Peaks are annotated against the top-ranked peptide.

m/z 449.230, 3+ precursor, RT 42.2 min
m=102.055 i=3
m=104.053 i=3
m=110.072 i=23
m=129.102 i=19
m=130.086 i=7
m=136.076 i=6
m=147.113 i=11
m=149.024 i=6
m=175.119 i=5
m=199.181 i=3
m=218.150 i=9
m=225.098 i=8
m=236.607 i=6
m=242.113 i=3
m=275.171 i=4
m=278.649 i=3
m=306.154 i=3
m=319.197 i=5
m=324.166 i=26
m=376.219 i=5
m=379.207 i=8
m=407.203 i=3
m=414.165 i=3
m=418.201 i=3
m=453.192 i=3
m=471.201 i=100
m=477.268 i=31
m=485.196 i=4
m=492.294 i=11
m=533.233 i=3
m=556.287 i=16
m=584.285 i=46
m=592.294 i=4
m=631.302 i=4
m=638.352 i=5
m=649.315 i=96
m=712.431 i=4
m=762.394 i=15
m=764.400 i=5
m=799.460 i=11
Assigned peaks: 147.113 y1, 218.150 y2, 319.197 y3, 376.219 y4, 477.268 y5, 592.294 y6, 649.315 y7, 762.394 y8, 225.098 b2, 324.166 b3, 471.201 b4, 584.285 b5, 129.102 y1-H2O, 130.086 y1-NH3, 631.302 y7-H2O, 306.154 b3-H2O, 407.203 b4-CH4SO, 453.192 b4-H2O, 556.287 a5, 104.053 imm(M), 110.072 imm(H)
Top hit: HSVM(ox)IIGDTGTAK
Conf.: 99%
Calculated monoisotopic mass: 1344.6708 Da
Explained intensity: 82%
Neutral mass: 1344.668 Da

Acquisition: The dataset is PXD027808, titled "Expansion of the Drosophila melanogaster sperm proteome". Biological source: Drosophila melanogaster. Recorded for this sample: strain: w1118; material: sperm from seminal vesicles; time: 7 days old; medium: cornmeal medium. Digestion: trypsin. Instrument = Q Exactive.